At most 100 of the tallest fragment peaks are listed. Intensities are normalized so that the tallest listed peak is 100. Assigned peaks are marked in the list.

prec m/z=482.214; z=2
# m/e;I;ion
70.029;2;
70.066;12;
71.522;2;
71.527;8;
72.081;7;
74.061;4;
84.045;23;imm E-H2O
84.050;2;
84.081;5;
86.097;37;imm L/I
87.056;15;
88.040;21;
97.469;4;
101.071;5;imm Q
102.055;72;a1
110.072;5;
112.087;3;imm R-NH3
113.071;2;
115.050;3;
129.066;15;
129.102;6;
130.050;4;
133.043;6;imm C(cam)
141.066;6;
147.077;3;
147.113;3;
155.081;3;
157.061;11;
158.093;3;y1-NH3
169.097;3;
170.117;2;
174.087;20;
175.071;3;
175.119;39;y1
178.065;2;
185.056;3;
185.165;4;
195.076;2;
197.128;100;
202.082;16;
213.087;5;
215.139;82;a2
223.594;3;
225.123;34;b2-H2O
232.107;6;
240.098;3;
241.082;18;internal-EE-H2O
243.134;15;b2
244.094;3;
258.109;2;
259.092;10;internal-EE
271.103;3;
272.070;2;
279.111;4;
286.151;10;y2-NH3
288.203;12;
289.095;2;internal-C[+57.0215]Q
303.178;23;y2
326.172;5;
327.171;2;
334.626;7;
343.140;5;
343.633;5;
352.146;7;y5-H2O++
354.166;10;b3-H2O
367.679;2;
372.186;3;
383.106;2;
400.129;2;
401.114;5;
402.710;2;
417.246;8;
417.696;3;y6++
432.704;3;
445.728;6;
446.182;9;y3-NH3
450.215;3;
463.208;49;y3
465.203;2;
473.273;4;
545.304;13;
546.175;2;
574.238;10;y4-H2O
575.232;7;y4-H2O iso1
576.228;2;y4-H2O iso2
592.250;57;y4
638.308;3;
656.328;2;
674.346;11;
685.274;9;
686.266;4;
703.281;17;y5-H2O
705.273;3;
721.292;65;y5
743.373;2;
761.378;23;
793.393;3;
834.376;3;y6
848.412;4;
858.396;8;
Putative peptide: ELEEC[+57.0215]QR
Probability correct: 99%
Competing matches: none found
Chemical formula: C37H62N12O16S
Explained intensity: 56%
Bonds covered: 6 of 6
Source protein: E3 ubiquitin-protein ligase CHIP (STUB1, Q9UNE7)
Location: 176-182

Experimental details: organism=Homo sapiens. MS instrument: Q Exactive.